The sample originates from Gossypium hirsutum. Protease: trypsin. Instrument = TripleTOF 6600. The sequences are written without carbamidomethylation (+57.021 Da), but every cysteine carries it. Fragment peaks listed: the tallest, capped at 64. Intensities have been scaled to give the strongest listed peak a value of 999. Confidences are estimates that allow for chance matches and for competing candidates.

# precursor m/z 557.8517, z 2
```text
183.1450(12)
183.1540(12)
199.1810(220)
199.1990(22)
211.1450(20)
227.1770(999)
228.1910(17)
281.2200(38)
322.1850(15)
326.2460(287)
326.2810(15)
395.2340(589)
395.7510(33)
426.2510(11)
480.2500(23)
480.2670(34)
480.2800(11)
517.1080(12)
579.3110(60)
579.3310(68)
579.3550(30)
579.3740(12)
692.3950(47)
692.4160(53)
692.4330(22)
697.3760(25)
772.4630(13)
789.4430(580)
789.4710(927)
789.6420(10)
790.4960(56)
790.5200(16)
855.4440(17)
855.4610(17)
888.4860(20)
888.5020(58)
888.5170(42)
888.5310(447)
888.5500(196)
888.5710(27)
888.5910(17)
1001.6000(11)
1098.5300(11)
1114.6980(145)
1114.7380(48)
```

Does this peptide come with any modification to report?
No modifications to list.

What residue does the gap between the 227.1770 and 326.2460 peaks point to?
The observed gap, 99.0690, agrees with the residue mass of valine (V), 99.0684.

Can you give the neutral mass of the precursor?
First m/z − 1.00728, then × 2: 1113.689 Da.

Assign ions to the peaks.
322.1850 = y2 | 480.2500 = y4 | 579.3310 = y5 | 692.4160 = y6 | 789.4710 = y7 | 395.2340 = y7++ | 888.5310 = y8 | 1001.6000 = y9 | 227.1770 = b2 | 326.2460 = b3 | 199.1810 = a2 | 1114.6980 = p | 211.1450 = int. PL

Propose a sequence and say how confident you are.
{"LLVPLVSAFR": 0.99}